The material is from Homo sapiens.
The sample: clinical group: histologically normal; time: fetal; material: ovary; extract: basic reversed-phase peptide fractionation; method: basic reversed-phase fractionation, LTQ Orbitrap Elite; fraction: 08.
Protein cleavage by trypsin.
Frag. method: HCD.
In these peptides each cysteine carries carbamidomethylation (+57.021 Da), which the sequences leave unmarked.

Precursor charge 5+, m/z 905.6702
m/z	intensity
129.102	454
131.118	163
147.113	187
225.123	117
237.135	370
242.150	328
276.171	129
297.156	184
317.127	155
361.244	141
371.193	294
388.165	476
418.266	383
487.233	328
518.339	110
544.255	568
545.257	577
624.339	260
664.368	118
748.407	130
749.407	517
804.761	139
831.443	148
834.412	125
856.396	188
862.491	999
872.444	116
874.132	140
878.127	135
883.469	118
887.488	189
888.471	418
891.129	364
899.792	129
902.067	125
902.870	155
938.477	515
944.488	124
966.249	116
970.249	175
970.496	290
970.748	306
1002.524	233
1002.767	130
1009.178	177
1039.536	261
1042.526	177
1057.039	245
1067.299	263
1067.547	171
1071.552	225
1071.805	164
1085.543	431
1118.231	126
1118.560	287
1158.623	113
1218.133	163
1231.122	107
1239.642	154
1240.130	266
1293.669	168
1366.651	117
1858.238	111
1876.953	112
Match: IQEFKPSNKVVQTDETARKPDHVPISSEDERNAIFQLEK with an M+1 precursor, 0.90
Chemical formula: C197H316N56O66; Monoisotopic mass: 4522.3092 Da; Cleavages seen: 12 of 38; Measured neutral mass: 4523.315 Da (M+1 peak)
Peak assignments:
129.102	454	y1-H2O
131.118	163	n/a
147.113	187	y1
225.123	117	b2-NH3
237.135	370	n/a
242.150	328	b2
276.171	129	n/a
297.156	184	n/a
317.127	155	n/a
361.244	141	n/a
371.193	294	b3
388.165	476	n/a
418.266	383	n/a
487.233	328	n/a
518.339	110	n/a
544.255	568	n/a
545.257	577	n/a
624.339	260	y10++
664.368	118	y5
748.407	130	n/a
749.407	517	n/a
804.761	139	b21+++
831.443	148	n/a
834.412	125	n/a
856.396	188	n/a
862.491	999	n/a
872.444	116	b15++
874.132	140	n/a
878.127	135	n/a
883.469	118	b23+++
887.488	189	n/a
888.471	418	n/a
891.129	364	n/a
899.792	129	n/a
902.067	125	precursor-NH3^5
902.870	155	n/a
938.477	515	y16++
944.488	124	b8
966.249	116	n/a
970.249	175	n/a
970.496	290	y25+++
970.748	306	n/a
1002.524	233	n/a
1002.767	130	n/a
1009.178	177	n/a
1039.536	261	n/a
1042.526	177	y27+++
1057.039	245	n/a
1067.299	263	n/a
1067.547	171	n/a
1071.552	225	n/a
1071.805	164	n/a
1085.543	431	n/a
1118.231	126	y29+++
1118.560	287	y29+++ iso1
1158.623	113	n/a
1218.133	163	y21-NH3++
1231.122	107	n/a
1239.642	154	n/a
1240.130	266	n/a
1293.669	168	n/a
1366.651	117	n/a
1858.238	111	n/a
1876.953	112	n/a